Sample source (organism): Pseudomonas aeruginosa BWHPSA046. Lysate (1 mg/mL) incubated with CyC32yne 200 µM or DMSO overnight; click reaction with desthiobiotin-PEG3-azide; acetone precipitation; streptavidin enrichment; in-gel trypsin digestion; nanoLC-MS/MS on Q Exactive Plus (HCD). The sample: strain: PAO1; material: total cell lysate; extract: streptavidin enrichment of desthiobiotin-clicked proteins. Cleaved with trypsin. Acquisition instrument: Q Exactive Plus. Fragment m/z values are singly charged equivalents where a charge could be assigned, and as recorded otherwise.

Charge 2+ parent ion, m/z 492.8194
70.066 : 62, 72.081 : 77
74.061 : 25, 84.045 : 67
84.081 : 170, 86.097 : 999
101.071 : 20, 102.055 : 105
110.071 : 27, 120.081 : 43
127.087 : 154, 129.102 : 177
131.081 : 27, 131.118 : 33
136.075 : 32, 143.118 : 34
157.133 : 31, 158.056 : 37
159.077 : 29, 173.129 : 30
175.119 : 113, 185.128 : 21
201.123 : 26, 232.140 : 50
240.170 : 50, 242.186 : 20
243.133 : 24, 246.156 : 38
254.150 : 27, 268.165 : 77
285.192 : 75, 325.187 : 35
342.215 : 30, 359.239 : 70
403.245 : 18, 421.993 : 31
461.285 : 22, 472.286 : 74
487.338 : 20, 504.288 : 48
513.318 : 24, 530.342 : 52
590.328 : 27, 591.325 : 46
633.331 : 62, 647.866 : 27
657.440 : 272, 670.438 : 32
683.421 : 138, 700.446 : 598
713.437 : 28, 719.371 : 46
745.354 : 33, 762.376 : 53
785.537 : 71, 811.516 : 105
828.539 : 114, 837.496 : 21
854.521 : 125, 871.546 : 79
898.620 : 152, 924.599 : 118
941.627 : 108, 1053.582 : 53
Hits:
#1 LALRATLAR | 30%
#2 IDLRLAKR | 20%
#3 none of these | 50%
Precursor neutral mass: 983.624 Da
Fragment assignments (best match): 74.061 imm T, 86.097 imm L/I, 157.133 a2, 175.119 y1, 185.128 b2, 246.156 y2, 342.215 y3-NH3, 359.239 y3, 513.318 y5-H2O, 854.521 y8-NH3, 871.546 y8